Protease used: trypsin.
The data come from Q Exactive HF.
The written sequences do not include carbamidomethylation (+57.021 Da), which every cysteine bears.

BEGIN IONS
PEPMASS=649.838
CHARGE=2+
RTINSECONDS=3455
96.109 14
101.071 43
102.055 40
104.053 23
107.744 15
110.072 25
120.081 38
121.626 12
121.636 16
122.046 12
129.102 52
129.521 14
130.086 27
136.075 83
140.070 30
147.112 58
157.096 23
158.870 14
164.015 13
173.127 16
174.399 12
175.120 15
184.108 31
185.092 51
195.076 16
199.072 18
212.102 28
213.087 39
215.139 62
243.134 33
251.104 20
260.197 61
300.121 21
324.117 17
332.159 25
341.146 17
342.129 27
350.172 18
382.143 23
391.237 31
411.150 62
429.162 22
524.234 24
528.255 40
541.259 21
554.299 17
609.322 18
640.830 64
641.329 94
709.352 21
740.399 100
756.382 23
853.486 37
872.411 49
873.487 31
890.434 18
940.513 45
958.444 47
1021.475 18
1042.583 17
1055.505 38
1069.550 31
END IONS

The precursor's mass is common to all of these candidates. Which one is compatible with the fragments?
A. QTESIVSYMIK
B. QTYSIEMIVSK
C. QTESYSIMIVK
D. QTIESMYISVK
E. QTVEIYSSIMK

QTESIVSYMIK, candidate A. Matching the b and y ions to the spectrum gives 9 for A, 2 for B, 4 for C, 3 for D and 3 for E.

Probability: 99%
Peak annotations: a1 101.071, Imm-E 102.055, Imm-M 104.053, y1-H2O 129.102, y1-NH3 130.086, Imm-Y 136.075, y1 147.112, b2-H2O 212.102, b2-NH3 213.087, internal SY 251.104, y2 260.197, internal VSY-H2O 332.159, b3-H2O 341.146, b3-NH3 342.129, internal VSY 350.172, internal SYM 382.143, y3 391.237, b4-NH3 429.162, b5-H2O 541.259, y4 554.299, precursor-H2O++ 640.830, y5 641.329, y6 740.399, y7 853.486, b8-H2O 890.434, y8 940.513, b9-H2O 1021.475, y9 1069.550